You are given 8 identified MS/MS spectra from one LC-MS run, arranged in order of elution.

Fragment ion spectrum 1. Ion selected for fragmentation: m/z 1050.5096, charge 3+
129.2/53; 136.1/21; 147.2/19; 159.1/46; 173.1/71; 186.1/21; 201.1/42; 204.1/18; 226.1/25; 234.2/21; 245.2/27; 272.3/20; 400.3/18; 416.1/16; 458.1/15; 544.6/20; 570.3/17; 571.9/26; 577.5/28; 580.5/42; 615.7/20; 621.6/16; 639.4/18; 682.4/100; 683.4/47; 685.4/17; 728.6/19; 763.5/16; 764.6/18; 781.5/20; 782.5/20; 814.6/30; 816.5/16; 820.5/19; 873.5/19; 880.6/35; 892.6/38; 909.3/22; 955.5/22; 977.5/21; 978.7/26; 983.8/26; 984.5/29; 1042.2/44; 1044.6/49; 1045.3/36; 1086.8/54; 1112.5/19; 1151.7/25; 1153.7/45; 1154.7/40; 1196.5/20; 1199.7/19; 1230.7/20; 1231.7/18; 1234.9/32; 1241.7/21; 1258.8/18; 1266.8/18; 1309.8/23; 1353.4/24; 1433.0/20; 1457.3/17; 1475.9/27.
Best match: SISGTSTSEKPNSMDTANTSPFKVPGFFSK
How sure: 90%
Mass error: +1.5 ppm
Species: Mus musculus
Residues the ladder does not order: S1-I2, S3-T7, S8-K10, P11-D15, T16-A17, N18-T19, P21-F22, P25-F28
Peak labels:
129.2/53 [y1-H2O]; 136.1/21 [none]; 147.2/19 [y1]; 159.1/46 [none]; 173.1/71 [a2]; 186.1/21 [none]; 201.1/42 [b2]; 204.1/18 [none]; 226.1/25 [none]; 234.2/21 [y2]; 245.2/27 [none]; 272.3/20 [none]; 400.3/18 [none]; 416.1/16 [none]; 458.1/15 [none]; 544.6/20 [none]; 570.3/17 [none]; 571.9/26 [none]; 577.5/28 [y10++]; 580.5/42 [none]; 615.7/20 [none]; 621.6/16 [none]; 639.4/18 [none]; 682.4/100 [y6]; 683.4/47 [y6 M+1]; 685.4/17 [none]; 728.6/19 [y13++]; 763.5/16 [y7-H2O]; 764.6/18 [none]; 781.5/20 [y7]; 782.5/20 [none]; 814.6/30 [y15++]; 816.5/16 [none]; 820.5/19 [none]; 873.5/19 [none]; 880.6/35 [none]; 892.6/38 [none]; 909.3/22 [y8]; 955.5/22 [b19++]; 977.5/21 [none]; 978.7/26 [b10]; 983.8/26 [none]; 984.5/29 [none]; 1042.2/44 [none]; 1044.6/49 [parent-H2O+++]; 1045.3/36 [none]; 1086.8/54 [y20++]; 1112.5/19 [none]; 1151.7/25 [none]; 1153.7/45 [y10]; 1154.7/40 [y10 M+1]; 1196.5/20 [none]; 1199.7/19 [none]; 1230.7/20 [none]; 1231.7/18 [none]; 1234.9/32 [b24++]; 1241.7/21 [none]; 1258.8/18 [y23++]; 1266.8/18 [none]; 1309.8/23 [none]; 1353.4/24 [none]; 1433.0/20 [none]; 1457.3/17 [none]; 1475.9/27 [none].

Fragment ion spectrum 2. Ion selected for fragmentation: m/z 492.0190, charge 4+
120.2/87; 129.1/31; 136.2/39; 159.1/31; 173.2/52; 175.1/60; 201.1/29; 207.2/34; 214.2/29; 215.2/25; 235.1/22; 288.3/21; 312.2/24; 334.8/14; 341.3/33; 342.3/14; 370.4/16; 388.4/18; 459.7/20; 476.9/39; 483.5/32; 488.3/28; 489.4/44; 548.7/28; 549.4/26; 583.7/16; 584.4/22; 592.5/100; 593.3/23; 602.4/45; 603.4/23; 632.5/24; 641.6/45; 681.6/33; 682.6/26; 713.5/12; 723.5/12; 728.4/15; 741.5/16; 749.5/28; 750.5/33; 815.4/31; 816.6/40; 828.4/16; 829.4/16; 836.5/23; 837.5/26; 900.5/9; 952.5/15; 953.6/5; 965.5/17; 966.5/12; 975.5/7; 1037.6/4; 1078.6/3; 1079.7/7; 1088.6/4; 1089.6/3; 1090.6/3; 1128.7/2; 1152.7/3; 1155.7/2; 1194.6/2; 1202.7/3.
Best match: QILESIESIHSVGFLHR
How sure: 99%
Mass error: -0.5 ppm
Species: Mus musculus
Residues the ladder does not order: Q1-E4, S5-I6, V12-L15
Peak labels:
120.2/87 [Imm-F]; 129.1/31 [none]; 136.2/39 [none]; 159.1/31 [none]; 173.2/52 [none]; 175.1/60 [y1]; 201.1/29 [none]; 207.2/34 [none]; 214.2/29 [a2]; 215.2/25 [none]; 235.1/22 [none]; 288.3/21 [none]; 312.2/24 [y2]; 334.8/14 [none]; 341.3/33 [none]; 342.3/14 [none]; 370.4/16 [none]; 388.4/18 [none]; 459.7/20 [none]; 476.9/39 [y8++]; 483.5/32 [none]; 488.3/28 [none]; 489.4/44 [none]; 548.7/28 [none]; 549.4/26 [none]; 583.7/16 [none]; 584.4/22 [none]; 592.5/100 [none]; 593.3/23 [none]; 602.4/45 [none]; 603.4/23 [none]; 632.5/24 [y11-H2O++]; 641.6/45 [y11++]; 681.6/33 [none]; 682.6/26 [none]; 713.5/12 [none]; 723.5/12 [none]; 728.4/15 [y6]; 741.5/16 [y13++]; 749.5/28 [none]; 750.5/33 [none]; 815.4/31 [y7]; 816.6/40 [none]; 828.4/16 [none]; 829.4/16 [none]; 836.5/23 [none]; 837.5/26 [none]; 900.5/9 [b8]; 952.5/15 [y8]; 953.6/5 [y8 M+1]; 965.5/17 [none]; 966.5/12 [none]; 975.5/7 [none]; 1037.6/4 [none]; 1078.6/3 [none]; 1079.7/7 [none]; 1088.6/4 [none]; 1089.6/3 [none]; 1090.6/3 [none]; 1128.7/2 [none]; 1152.7/3 [y10]; 1155.7/2 [none]; 1194.6/2 [none]; 1202.7/3 [none].

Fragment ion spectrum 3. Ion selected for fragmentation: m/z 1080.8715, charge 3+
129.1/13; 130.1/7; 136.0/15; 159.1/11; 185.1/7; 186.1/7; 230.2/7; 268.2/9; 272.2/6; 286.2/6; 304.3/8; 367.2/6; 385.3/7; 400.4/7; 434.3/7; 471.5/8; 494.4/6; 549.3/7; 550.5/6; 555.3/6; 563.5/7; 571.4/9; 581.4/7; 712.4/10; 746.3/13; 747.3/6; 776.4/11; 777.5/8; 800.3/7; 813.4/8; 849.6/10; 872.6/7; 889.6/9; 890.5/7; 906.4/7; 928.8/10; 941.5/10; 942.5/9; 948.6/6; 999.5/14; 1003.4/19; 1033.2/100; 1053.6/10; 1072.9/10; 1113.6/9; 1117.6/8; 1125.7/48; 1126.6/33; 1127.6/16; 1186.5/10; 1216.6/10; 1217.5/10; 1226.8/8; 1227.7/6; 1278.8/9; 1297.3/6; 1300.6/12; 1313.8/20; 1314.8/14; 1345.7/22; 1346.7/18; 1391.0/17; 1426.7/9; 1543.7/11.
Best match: RDTSSNDINGGVEPTPSTVSTPSPSADLLGLR
How sure: 90%
Mass error: +0.6 ppm
Species: Mus musculus
Residues the ladder does not order: R1-D2, T3-D7, P14-T15, P16-V19, P22-S23, P24-D27, L28-R32
Peak labels:
129.1/13 [a1]; 130.1/7 [none]; 136.0/15 [none]; 159.1/11 [none]; 185.1/7 [none]; 186.1/7 [none]; 230.2/7 [none]; 268.2/9 [none]; 272.2/6 [b2]; 286.2/6 [y5++]; 304.3/8 [none]; 367.2/6 [none]; 385.3/7 [none]; 400.4/7 [none]; 434.3/7 [none]; 471.5/8 [y9++]; 494.4/6 [none]; 549.3/7 [none]; 550.5/6 [none]; 555.3/6 [none]; 563.5/7 [y11++]; 571.4/9 [y5]; 581.4/7 [none]; 712.4/10 [none]; 746.3/13 [none]; 747.3/6 [none]; 776.4/11 [b7]; 777.5/8 [none]; 800.3/7 [none]; 813.4/8 [none]; 849.6/10 [y17++]; 872.6/7 [none]; 889.6/9 [b8]; 890.5/7 [none]; 906.4/7 [none]; 928.8/10 [none]; 941.5/10 [y9]; 942.5/9 [none]; 948.6/6 [y19++]; 999.5/14 [none]; 1003.4/19 [b9]; 1033.2/100 [none]; 1053.6/10 [y21-H2O++]; 1072.9/10 [none]; 1113.6/9 [none]; 1117.6/8 [b11]; 1125.7/48 [y11]; 1126.6/33 [y11 M+1]; 1127.6/16 [none]; 1186.5/10 [none]; 1216.6/10 [b12]; 1217.5/10 [none]; 1226.8/8 [y12]; 1227.7/6 [y12 M+1]; 1278.8/9 [none]; 1297.3/6 [none]; 1300.6/12 [none]; 1313.8/20 [y13]; 1314.8/14 [y13 M+1]; 1345.7/22 [b13]; 1346.7/18 [b13 M+1]; 1391.0/17 [none]; 1426.7/9 [none]; 1543.7/11 [b15].

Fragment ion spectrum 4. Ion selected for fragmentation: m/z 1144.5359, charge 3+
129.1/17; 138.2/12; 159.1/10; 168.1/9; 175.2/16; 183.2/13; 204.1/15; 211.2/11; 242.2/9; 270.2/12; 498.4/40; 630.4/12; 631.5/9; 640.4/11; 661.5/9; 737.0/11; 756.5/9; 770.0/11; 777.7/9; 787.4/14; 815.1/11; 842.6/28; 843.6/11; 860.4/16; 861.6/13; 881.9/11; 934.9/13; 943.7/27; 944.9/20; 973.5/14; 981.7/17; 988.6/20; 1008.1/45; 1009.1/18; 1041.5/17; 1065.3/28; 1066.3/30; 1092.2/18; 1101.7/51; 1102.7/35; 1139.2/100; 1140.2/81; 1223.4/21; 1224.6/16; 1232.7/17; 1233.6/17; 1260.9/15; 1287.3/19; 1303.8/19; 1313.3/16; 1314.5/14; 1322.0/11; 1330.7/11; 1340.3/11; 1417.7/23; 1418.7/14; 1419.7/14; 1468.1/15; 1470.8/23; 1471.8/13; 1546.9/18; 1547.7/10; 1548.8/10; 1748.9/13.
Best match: RIIDEEGVESINDMFHENAMLQTENNNLR
How sure: 99%
Mass error: -0.7 ppm
Species: Mus musculus
Residues the ladder does not order: R1-I2, I3-D4, G7-V8, S10-D13, M14-F15, T23-E24, N25-L28
Peak labels:
129.1/17 [a1]; 138.2/12 [none]; 159.1/10 [none]; 168.1/9 [none]; 175.2/16 [y1]; 183.2/13 [none]; 204.1/15 [none]; 211.2/11 [none]; 242.2/9 [a2]; 270.2/12 [b2]; 498.4/40 [b4]; 630.4/12 [y5]; 631.5/9 [none]; 640.4/11 [none]; 661.5/9 [none]; 737.0/11 [none]; 756.5/9 [b6]; 770.0/11 [none]; 777.7/9 [none]; 787.4/14 [none]; 815.1/11 [none]; 842.6/28 [y14++]; 843.6/11 [none]; 860.4/16 [y7]; 861.6/13 [none]; 881.9/11 [none]; 934.9/13 [none]; 943.7/27 [b16++]; 944.9/20 [none]; 973.5/14 [none]; 981.7/17 [y16++]; 988.6/20 [y8]; 1008.1/45 [b17++]; 1009.1/18 [none]; 1041.5/17 [b9]; 1065.3/28 [b18++]; 1066.3/30 [none]; 1092.2/18 [none]; 1101.7/51 [y9]; 1102.7/35 [y9 M+1]; 1139.2/100 [none]; 1140.2/81 [none]; 1223.4/21 [none]; 1224.6/16 [none]; 1232.7/17 [y10]; 1233.6/17 [none]; 1260.9/15 [y21++]; 1287.3/19 [none]; 1303.8/19 [y11]; 1313.3/16 [none]; 1314.5/14 [none]; 1322.0/11 [none]; 1330.7/11 [none]; 1340.3/11 [none]; 1417.7/23 [y12]; 1418.7/14 [y12 M+1]; 1419.7/14 [none]; 1468.1/15 [y25++]; 1470.8/23 [b13]; 1471.8/13 [b13 M+1]; 1546.9/18 [y13]; 1547.7/10 [y13 M+1]; 1548.8/10 [none]; 1748.9/13 [b15].

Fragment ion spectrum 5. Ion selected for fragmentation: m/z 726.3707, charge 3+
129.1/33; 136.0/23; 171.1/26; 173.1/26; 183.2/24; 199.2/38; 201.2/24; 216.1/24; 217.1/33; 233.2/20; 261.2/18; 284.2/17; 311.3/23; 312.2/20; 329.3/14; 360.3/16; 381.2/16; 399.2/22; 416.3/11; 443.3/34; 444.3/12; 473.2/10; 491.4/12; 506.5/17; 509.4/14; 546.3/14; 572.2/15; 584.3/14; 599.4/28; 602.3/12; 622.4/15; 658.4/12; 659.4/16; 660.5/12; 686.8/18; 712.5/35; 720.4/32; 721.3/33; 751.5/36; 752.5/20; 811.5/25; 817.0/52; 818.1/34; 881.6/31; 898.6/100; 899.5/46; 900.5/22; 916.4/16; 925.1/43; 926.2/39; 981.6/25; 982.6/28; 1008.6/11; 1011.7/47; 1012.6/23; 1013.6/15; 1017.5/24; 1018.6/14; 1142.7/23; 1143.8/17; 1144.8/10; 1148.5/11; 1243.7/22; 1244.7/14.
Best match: QSLSEMEETMLSVLRPAQK
How sure: 99%
Mass error: +1.6 ppm
Species: Mus musculus
Residues the ladder does not order: Q1-S2, P16-K19
Peak labels:
129.1/33 [y1-H2O]; 136.0/23 [none]; 171.1/26 [none]; 173.1/26 [none]; 183.2/24 [none]; 199.2/38 [none]; 201.2/24 [none]; 216.1/24 [b2]; 217.1/33 [none]; 233.2/20 [none]; 261.2/18 [none]; 284.2/17 [none]; 311.3/23 [b3-H2O]; 312.2/20 [none]; 329.3/14 [b3]; 360.3/16 [none]; 381.2/16 [none]; 399.2/22 [b4-NH3]; 416.3/11 [b4]; 443.3/34 [y4]; 444.3/12 [y4 M+1]; 473.2/10 [none]; 491.4/12 [none]; 506.5/17 [y9++]; 509.4/14 [b9-H2O++]; 546.3/14 [none]; 572.2/15 [y10++]; 584.3/14 [none]; 599.4/28 [y5]; 602.3/12 [none]; 622.4/15 [y11++]; 658.4/12 [b6-H2O]; 659.4/16 [b6-NH3]; 660.5/12 [none]; 686.8/18 [y12++]; 712.5/35 [y6]; 720.4/32 [parent-H2O+++]; 721.3/33 [none]; 751.5/36 [y13++]; 752.5/20 [none]; 811.5/25 [y7]; 817.0/52 [y14++]; 818.1/34 [none]; 881.6/31 [y15++]; 898.6/100 [y8]; 899.5/46 [y8 M+1]; 900.5/22 [none]; 916.4/16 [b8-H2O or b16++]; 925.1/43 [y16++]; 926.2/39 [none]; 981.6/25 [y17++]; 982.6/28 [none]; 1008.6/11 [none]; 1011.7/47 [y9]; 1012.6/23 [y9 M+1]; 1013.6/15 [none]; 1017.5/24 [none]; 1018.6/14 [none]; 1142.7/23 [y10]; 1143.8/17 [y10 M+1]; 1144.8/10 [none]; 1148.5/11 [b10-H2O]; 1243.7/22 [y11]; 1244.7/14 [y11 M+1].

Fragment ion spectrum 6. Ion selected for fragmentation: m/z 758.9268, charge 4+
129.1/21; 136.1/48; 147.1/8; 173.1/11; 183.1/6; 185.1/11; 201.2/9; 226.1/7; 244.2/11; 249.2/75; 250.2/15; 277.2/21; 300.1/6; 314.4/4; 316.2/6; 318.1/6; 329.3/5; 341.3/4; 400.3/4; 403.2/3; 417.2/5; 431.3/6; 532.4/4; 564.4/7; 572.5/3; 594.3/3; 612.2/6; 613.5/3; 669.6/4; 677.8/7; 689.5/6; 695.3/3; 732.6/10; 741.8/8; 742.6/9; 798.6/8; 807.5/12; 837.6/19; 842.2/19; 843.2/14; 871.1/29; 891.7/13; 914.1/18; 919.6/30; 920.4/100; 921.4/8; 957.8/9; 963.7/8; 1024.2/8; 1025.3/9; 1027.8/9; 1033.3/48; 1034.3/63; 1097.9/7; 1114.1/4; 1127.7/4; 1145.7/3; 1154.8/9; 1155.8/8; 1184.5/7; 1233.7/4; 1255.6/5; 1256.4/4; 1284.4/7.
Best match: YIFTSLDKPSVVSLQNLIVRDIANQAK
How sure: 90%
Mass error: +2.5 ppm
Species: Mus musculus
Residues the ladder does not order: Y1-I2, F3-S5, D7-K8, P9-V11, Q15-L17, I18-A26
Peak labels:
129.1/21 [y1-H2O]; 136.1/48 [Imm-Y]; 147.1/8 [y1]; 173.1/11 [none]; 183.1/6 [none]; 185.1/11 [none]; 201.2/9 [y2-NH3]; 226.1/7 [none]; 244.2/11 [none]; 249.2/75 [a2]; 250.2/15 [none]; 277.2/21 [b2]; 300.1/6 [none]; 314.4/4 [none]; 316.2/6 [none]; 318.1/6 [none]; 329.3/5 [none]; 341.3/4 [none]; 400.3/4 [none]; 403.2/3 [none]; 417.2/5 [none]; 431.3/6 [none]; 532.4/4 [none]; 564.4/7 [y10++]; 572.5/3 [none]; 594.3/3 [b5-H2O]; 612.2/6 [b5]; 613.5/3 [none]; 669.6/4 [none]; 677.8/7 [none]; 689.5/6 [none]; 695.3/3 [none]; 732.6/10 [none]; 741.8/8 [y13++]; 742.6/9 [none]; 798.6/8 [y14++]; 807.5/12 [none]; 837.6/19 [none]; 842.2/19 [y15++]; 843.2/14 [none]; 871.1/29 [none]; 891.7/13 [y16++]; 914.1/18 [none]; 919.6/30 [y25+++]; 920.4/100 [none]; 921.4/8 [none]; 957.8/9 [none]; 963.7/8 [none]; 1024.2/8 [y19-H2O++]; 1025.3/9 [none]; 1027.8/9 [none]; 1033.3/48 [y19++]; 1034.3/63 [none]; 1097.9/7 [none]; 1114.1/4 [none]; 1127.7/4 [y10]; 1145.7/3 [y21-H2O++]; 1154.8/9 [y21++]; 1155.8/8 [none]; 1184.5/7 [none]; 1233.7/4 [b11-H2O]; 1255.6/5 [none]; 1256.4/4 [none]; 1284.4/7 [none].

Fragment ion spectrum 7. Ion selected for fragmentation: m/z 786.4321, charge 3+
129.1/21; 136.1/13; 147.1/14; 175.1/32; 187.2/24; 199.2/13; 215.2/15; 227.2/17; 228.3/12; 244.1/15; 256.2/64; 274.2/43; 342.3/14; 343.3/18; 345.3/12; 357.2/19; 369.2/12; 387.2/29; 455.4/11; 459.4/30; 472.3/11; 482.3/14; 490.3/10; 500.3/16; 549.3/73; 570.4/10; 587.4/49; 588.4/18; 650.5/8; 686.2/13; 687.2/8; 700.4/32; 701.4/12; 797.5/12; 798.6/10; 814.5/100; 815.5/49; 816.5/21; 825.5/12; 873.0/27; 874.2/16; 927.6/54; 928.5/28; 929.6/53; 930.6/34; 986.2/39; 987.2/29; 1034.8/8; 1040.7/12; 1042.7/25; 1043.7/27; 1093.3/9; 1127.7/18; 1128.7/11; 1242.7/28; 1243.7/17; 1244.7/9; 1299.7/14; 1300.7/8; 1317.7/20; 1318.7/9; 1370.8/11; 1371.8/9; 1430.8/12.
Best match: SSVLLLDQMKDSLINLQNGIR
How sure: 99%
Mass error: -1.7 ppm
Species: Mus musculus
Residues the ladder does not order: S1-V3, D7-M9, G19-R21
Peak labels:
129.1/21 [none]; 136.1/13 [none]; 147.1/14 [a2]; 175.1/32 [y1 or b2]; 187.2/24 [none]; 199.2/13 [none]; 215.2/15 [none]; 227.2/17 [none]; 228.3/12 [none]; 244.1/15 [none]; 256.2/64 [b3-H2O]; 274.2/43 [b3]; 342.3/14 [none]; 343.3/18 [none]; 345.3/12 [y3]; 357.2/19 [none]; 369.2/12 [b4-H2O]; 387.2/29 [b4]; 455.4/11 [none]; 459.4/30 [y4]; 472.3/11 [a5]; 482.3/14 [b5-H2O]; 490.3/10 [none]; 500.3/16 [b5]; 549.3/73 [b10-H2O++]; 570.4/10 [none]; 587.4/49 [y5]; 588.4/18 [y5 M+1]; 650.5/8 [b12-H2O++]; 686.2/13 [y12++]; 687.2/8 [none]; 700.4/32 [y6]; 701.4/12 [y6 M+1]; 797.5/12 [y7-NH3]; 798.6/10 [none]; 814.5/100 [y7]; 815.5/49 [none]; 816.5/21 [none]; 825.5/12 [none]; 873.0/27 [y15++]; 874.2/16 [none]; 927.6/54 [y8]; 928.5/28 [y8 M+1]; 929.6/53 [y16++]; 930.6/34 [none]; 986.2/39 [y17++]; 987.2/29 [none]; 1034.8/8 [none]; 1040.7/12 [y9]; 1042.7/25 [y18++]; 1043.7/27 [none]; 1093.3/9 [none]; 1127.7/18 [y10]; 1128.7/11 [y10 M+1]; 1242.7/28 [y11]; 1243.7/17 [y11 M+1]; 1244.7/9 [none]; 1299.7/14 [b12-H2O]; 1300.7/8 [b12-H2O M+1]; 1317.7/20 [b12]; 1318.7/9 [b12 M+1]; 1370.8/11 [y12]; 1371.8/9 [y12 M+1]; 1430.8/12 [b13].

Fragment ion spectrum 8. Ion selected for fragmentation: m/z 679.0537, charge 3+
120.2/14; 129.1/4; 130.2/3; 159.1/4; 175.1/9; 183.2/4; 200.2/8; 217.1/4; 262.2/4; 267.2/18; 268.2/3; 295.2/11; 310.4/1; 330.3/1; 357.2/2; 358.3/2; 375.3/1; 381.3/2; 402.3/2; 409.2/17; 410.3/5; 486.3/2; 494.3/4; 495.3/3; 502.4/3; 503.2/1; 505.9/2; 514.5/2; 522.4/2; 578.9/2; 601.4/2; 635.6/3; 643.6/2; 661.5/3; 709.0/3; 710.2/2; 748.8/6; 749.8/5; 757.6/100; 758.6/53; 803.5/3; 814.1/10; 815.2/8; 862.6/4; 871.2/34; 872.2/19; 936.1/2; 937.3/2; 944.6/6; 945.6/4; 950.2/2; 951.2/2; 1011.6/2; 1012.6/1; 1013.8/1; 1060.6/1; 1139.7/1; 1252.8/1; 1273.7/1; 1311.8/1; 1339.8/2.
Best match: FFNIPFLQLQRETLLR
How sure: 99%
Mass error: -1.1 ppm
Species: Mus musculus
Residues the ladder does not order: L7-E12, T13-L15
Peak labels:
120.2/14 [Imm-F]; 129.1/4 [none]; 130.2/3 [none]; 159.1/4 [none]; 175.1/9 [y1]; 183.2/4 [none]; 200.2/8 [none]; 217.1/4 [none]; 262.2/4 [none]; 267.2/18 [a2]; 268.2/3 [none]; 295.2/11 [b2]; 310.4/1 [none]; 330.3/1 [none]; 357.2/2 [none]; 358.3/2 [none]; 375.3/1 [none]; 381.3/2 [none]; 402.3/2 [none]; 409.2/17 [b3]; 410.3/5 [b3 M+1]; 486.3/2 [none]; 494.3/4 [a4]; 495.3/3 [none]; 502.4/3 [y4]; 503.2/1 [y4 M+1]; 505.9/2 [y8-H2O++]; 514.5/2 [none]; 522.4/2 [none]; 578.9/2 [none]; 601.4/2 [none]; 635.6/3 [y10++]; 643.6/2 [none]; 661.5/3 [none]; 709.0/3 [y11++]; 710.2/2 [none]; 748.8/6 [none]; 749.8/5 [none]; 757.6/100 [y12++]; 758.6/53 [none]; 803.5/3 [none]; 814.1/10 [y13++]; 815.2/8 [none]; 862.6/4 [none]; 871.2/34 [y14++]; 872.2/19 [none]; 936.1/2 [none]; 937.3/2 [none]; 944.6/6 [y15++]; 945.6/4 [none]; 950.2/2 [none]; 951.2/2 [none]; 1011.6/2 [y8-NH3]; 1012.6/1 [y8-NH3 M+1]; 1013.8/1 [none]; 1060.6/1 [none]; 1139.7/1 [none]; 1252.8/1 [none]; 1273.7/1 [none]; 1311.8/1 [none]; 1339.8/2 [none].

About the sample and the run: Sample from Mus musculus. Recorded for this sample: strain: Swiss; material: brain synaptic membrane fraction; time: postnatal day 15; extract: immunoprecipitation, on-bead tryptic digest. Cleaved with trypsin. Acquisition details: instrument Orbitrap Fusion Lumos, fragmentation HCD. Fragments were measured at unit resolution, so match them within 0.5 m/z.